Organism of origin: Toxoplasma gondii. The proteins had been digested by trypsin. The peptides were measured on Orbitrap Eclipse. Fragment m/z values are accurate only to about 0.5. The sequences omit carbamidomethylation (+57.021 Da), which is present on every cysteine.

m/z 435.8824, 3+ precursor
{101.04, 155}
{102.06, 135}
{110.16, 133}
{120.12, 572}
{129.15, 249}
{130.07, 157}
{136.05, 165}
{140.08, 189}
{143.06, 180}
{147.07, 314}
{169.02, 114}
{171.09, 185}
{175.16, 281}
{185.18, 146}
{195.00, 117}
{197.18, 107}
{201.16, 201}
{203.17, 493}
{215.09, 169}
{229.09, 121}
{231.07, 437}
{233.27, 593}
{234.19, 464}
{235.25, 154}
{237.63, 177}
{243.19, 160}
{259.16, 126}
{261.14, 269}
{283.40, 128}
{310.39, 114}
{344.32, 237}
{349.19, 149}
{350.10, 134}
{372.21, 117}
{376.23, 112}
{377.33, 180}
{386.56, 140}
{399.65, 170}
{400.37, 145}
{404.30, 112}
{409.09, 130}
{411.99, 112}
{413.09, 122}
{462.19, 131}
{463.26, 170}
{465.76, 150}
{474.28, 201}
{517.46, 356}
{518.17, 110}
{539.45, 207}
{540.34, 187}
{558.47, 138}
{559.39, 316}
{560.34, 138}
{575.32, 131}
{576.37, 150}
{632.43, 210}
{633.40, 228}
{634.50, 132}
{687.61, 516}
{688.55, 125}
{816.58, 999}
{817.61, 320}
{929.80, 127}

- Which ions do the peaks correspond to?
  147.07 y1, 377.33 y3, 474.28 y4, 539.45 y9++, 229.09 b2, 376.23 b3, 129.15 y1-H2O, 259.16 y2-NH3, 201.16 a2, 120.12 imm F

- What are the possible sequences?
  NNFLEDVPTEK
Match confidence: 99%

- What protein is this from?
  Apical membrane antigen AMA1 (TGME49_255260, S8GKS3), residues 136 to 146.

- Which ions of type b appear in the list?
  b2 and b3.

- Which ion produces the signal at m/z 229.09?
  m/z 229.09 is identified as b2, representing the first 2 residues (NN), charge 1+.